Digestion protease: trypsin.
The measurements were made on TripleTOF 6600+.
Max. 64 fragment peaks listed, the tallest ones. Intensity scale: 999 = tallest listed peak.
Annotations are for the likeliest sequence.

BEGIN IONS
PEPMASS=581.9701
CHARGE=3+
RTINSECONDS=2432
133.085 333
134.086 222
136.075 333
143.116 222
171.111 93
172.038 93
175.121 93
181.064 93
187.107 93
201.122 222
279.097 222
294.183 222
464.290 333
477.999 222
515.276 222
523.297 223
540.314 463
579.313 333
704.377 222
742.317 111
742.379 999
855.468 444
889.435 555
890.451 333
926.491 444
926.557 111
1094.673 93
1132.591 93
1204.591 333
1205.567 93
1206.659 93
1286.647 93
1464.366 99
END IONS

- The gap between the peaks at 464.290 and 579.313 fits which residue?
  Difference 115.023, in line with aspartate (D) (residue mass 115.027).

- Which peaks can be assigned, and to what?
  294.183 y2 +FK | 464.290 y4 +GL | 579.313 y5 +D | 742.379 y6 +Y | 855.468 y7 +L | 926.491 y8 +A | 1204.591 y10 +YD | 171.111 b2 +AV | 540.314 b6 | 889.435 b9 +YDA | 523.297 b6-NH3 | 143.116 a2 | 279.097 int YD | 136.075 Y immonium

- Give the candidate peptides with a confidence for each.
  AVGQALYDALYDGLFK (confidence 0.99)

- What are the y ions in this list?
  y2, y4, y5, y6, y7, y8 and y10.

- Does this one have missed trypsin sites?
  Zero missed sites.